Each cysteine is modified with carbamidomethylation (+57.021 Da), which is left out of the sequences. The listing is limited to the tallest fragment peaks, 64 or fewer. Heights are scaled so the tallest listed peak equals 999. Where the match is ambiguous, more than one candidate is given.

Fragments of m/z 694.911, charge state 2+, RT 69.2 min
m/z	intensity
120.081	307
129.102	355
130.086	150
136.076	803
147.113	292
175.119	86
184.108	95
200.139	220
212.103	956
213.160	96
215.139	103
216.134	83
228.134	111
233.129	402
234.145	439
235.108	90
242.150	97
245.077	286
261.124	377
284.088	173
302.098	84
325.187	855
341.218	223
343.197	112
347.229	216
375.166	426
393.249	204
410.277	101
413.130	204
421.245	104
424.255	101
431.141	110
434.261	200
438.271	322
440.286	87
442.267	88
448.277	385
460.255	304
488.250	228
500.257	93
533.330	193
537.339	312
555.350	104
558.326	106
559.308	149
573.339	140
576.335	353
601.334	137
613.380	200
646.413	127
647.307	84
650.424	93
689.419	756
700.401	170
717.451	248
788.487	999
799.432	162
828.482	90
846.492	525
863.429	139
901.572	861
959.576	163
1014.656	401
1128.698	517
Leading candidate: YPNLLVIQTLSK, 99%
Monoisotopic mass: 1387.8075 Da | Explained intensity: 77% | Organism: Dehalobacter restrictus
Annotation: y1-H2O+ 129.102 | y1-NH3+ 130.086 | Imm-Y 136.076 | y1+ 147.113 | internal PN-CO 184.108 | internal NL-CO 200.139 | internal PN 212.103 | internal LV 213.160 | internal TL 215.139 | y2-H2O+ 216.134 | internal NL 228.134 | a2+ 233.129 | y2+ 234.145 | internal IQ 242.150 | b2+ 261.124 | internal PNL 325.187 | internal NLL 341.218 | internal IQT 343.197 | y3+ 347.229 | b3+ 375.166 | internal PNLL 438.271 | internal NLLV 440.286 | internal VIQT 442.267 | y4+ 448.277 | a4+ 460.255 | b4+ 488.250 | internal PNLLV 537.339 | y5-H2O+ 558.326 | y5-NH3+ 559.308 | a5+ 573.339 | y5+ 576.335 | b5+ 601.334 | y11++ 613.380 | internal PNLLVI 650.424 | y6+ 689.419 | b6+ 700.401 | y7+ 788.487 | y8+ 901.572 | y9+ 1014.656 | y10+ 1128.698

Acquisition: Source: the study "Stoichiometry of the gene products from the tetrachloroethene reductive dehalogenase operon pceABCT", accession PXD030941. The sample under study is from Dehalobacter restrictus. The digestion used trypsin. The fragmentation method was HCD, and the measurements were made on Orbitrap Exploris 480.